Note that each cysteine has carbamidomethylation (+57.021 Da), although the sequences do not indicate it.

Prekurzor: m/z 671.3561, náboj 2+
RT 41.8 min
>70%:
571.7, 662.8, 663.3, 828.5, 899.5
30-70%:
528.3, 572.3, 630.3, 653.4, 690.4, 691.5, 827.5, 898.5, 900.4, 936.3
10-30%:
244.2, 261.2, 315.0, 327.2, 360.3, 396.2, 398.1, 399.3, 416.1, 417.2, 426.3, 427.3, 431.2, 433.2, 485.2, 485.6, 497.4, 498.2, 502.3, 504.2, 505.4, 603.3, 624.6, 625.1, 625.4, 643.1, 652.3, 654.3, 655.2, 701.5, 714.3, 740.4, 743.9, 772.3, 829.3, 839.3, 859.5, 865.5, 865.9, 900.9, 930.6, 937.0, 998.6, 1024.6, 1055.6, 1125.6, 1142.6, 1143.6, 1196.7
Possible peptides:
  SISGVAHSVANTAK 0.99
Chemical formula: C56H96N18O20
Calculated mass: 1340.7048 Da
Precursor mass error: -5.3 ppm
Cleavages seen: 7 of 13
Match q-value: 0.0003
Protein: Sugar phosphate transporter domain-containing protein (AB1Y20_006755, A0AB34IYN1)
Residues: 253-266
Peaks accounted for: 571.7 -> y(12)++, 663.3 -> parent-NH3++, 662.8 -> parent-H2O++, 898.5 -> y(9), 827.5 -> y(8), 690.4 -> y(7), 652.3 -> b(7), 327.2 -> b(4)-H2O, 426.3 -> b(5)-H2O, 504.2 -> y(5), 433.2 -> y(4), 497.4 -> b(6)-H2O, 416.1 -> y(4)-NH3 or a(5), 603.3 -> y(6)

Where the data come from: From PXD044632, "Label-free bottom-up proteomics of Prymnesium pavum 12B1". The sample comes from Prymnesium parvum. The sample: strain: 12B1; material: lyophilized cell pellet; extract: tryptic peptides (urea/SDS lysate). Peptides were generated by digestion with trypsin. Measured on Orbitrap Fusion (CID). Fragments were measured at unit resolution, so match them within 0.5 m/z.